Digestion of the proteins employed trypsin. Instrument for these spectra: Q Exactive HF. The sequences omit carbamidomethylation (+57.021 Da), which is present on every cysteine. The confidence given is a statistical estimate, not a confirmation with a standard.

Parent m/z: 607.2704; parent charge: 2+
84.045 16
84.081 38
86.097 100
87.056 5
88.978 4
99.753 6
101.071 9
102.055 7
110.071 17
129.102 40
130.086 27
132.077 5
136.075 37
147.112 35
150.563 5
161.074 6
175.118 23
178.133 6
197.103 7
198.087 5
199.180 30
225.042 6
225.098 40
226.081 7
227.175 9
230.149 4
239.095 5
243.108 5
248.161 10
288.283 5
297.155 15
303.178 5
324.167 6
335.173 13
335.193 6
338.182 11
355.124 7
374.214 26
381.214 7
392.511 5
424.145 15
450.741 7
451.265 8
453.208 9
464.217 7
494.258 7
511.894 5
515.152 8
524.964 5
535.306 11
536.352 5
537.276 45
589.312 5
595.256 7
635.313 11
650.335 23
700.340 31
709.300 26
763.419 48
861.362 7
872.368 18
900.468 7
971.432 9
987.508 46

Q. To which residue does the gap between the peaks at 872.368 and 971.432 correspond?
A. The gap equals 99.064 and corresponds to valine (V), which has a residue mass of 99.068.

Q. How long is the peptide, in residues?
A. It has 10 residues.

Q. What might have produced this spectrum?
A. QNVYNMEGMK (very strong, 99%)

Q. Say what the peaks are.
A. 147.112 [y1+], 335.173 [y3+], 464.217 [y4+], 595.256 [y5+], 709.300 [y6+], 872.368 [y7+], 971.432 [y8+], 243.108 [b2+], 129.102 [y1-H2O+], 130.086 [y1-NH3+], 225.098 [b2-H2O+], 226.081 [b2-NH3+], 324.167 [b3-H2O+], 861.362 [b7-H2O+], 101.071 [a1+], 84.045 [imm(E-H2O)], 84.081 [imm(K-NH3)], 87.056 [imm(N)], 102.055 [imm(E)], 136.075 [imm(Y)]
Probably co-isolated: LISHLDSLSTK (2+, m/z 607.34): 227.175 [b2+], 248.161 [y2+], 335.193 [y3+], 451.265 [b4+], 535.306 [y5+], 650.335 [y6+], 763.419 [y7+], 987.508 [y9+]